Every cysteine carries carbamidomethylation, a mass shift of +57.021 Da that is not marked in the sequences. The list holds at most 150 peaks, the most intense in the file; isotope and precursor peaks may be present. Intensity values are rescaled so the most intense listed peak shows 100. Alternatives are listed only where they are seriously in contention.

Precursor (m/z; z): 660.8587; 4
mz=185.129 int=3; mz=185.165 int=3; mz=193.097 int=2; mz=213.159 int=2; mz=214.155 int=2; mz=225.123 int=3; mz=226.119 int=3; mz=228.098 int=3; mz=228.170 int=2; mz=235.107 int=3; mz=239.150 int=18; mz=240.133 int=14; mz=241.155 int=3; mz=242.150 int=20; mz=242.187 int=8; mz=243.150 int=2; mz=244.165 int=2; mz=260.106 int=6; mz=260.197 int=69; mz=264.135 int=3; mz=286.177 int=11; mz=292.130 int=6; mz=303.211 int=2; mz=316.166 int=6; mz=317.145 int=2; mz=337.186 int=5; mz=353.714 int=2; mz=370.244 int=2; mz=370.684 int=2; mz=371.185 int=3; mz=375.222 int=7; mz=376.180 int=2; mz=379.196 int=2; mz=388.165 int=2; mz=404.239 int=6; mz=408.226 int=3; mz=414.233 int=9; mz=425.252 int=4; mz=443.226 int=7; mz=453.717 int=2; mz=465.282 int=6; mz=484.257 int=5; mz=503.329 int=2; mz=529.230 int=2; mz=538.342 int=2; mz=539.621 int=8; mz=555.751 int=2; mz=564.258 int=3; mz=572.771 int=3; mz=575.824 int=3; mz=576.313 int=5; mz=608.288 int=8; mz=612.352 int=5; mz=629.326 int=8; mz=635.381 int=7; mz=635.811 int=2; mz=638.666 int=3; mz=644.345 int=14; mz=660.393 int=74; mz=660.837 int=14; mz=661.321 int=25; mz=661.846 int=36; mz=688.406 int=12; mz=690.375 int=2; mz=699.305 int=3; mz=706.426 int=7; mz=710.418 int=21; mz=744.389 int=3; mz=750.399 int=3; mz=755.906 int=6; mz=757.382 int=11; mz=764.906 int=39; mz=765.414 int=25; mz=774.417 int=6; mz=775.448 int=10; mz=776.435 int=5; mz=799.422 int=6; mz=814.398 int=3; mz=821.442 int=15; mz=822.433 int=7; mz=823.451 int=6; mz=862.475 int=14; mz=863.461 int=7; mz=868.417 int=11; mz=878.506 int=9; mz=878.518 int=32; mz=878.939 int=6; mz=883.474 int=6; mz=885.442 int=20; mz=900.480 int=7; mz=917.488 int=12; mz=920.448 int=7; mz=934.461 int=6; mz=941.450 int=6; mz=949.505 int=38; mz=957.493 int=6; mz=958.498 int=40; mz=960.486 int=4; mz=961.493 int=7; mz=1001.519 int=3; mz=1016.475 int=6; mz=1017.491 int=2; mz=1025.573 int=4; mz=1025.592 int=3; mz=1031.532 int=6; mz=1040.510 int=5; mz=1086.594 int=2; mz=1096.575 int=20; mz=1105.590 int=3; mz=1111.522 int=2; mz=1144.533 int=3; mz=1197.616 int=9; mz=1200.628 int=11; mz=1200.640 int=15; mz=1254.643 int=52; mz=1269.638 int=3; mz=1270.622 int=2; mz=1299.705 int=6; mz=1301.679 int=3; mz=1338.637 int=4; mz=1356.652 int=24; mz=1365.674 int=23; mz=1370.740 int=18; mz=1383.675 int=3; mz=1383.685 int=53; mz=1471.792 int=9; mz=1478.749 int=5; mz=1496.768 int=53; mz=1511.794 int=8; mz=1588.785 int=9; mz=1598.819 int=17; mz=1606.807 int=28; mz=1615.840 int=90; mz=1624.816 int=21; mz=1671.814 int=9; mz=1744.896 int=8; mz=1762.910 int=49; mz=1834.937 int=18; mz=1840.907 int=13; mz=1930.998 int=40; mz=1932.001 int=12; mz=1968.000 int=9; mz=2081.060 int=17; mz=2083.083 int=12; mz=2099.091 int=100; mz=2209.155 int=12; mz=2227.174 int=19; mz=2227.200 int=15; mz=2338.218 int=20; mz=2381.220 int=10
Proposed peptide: TAIQKPAPAFSGTAVNKHGEFIDLK 99%
Chemical formula: C120H190N32O35
Bonds covered: 20 of 24
Taxon: Nematostella vectensis
Precursor neutral mass: 2639.406 Da
Fragment annotation: 260.197 -> y2, 375.222 -> y3, 635.381 -> y5, 821.442 -> y7, 958.498 -> y8, 1086.594 -> y9, 1200.640 -> y10, 1299.705 -> y11, 1370.740 -> y12, 1471.792 -> y13, 764.906 -> y14++, 1615.840 -> y15, 1762.910 -> y16, 917.488 -> y17++, 1930.998 -> y18, 644.345 -> y18+++, 1001.519 -> y19++, 2099.091 -> y20, 2227.200 -> y21, 823.451 -> y23+++, 286.177 -> b3, 414.233 -> b4, 710.418 -> b7, 404.239 -> b8++, 878.506 -> b9, 1025.573 -> b10, 2381.220 -> b23, 242.187 -> y2-H2O, 1511.794 -> y14-NH3, 755.906 -> y14-H2O++, 1598.819 -> y15-NH3, 799.422 -> y15-H2O++, 1744.896 -> y16-H2O, 957.493 -> y18-NH3++, 2081.060 -> y20-H2O, 2209.155 -> y21-H2O, 1105.590 -> y21-NH3++, 2338.218 -> y22-NH3, 576.313 -> b12-H2O++, 185.129 -> int. AI, 214.155 -> int. IQ-CO, 235.107 -> int. FS, 240.133 -> int. APA, 242.150 -> int. IQ, 292.130 -> int. FSG, 316.166 -> int. PAF, 317.145 -> int. SGTA, 337.186 -> int. PAPA, 370.244 -> int. IQK, 425.252 -> int. QKPA, 484.257 -> int. PAPAF, 765.414 -> y14++ 13C, 1932.001 -> y18 13C

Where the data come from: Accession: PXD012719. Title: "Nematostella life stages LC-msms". Sample: Nematostella vectensis. Proteins were proteolysed with trypsin. Data were collected on Q Exactive. Where isotope peaks gave a fragment's charge, it was converted to its singly charged m/z.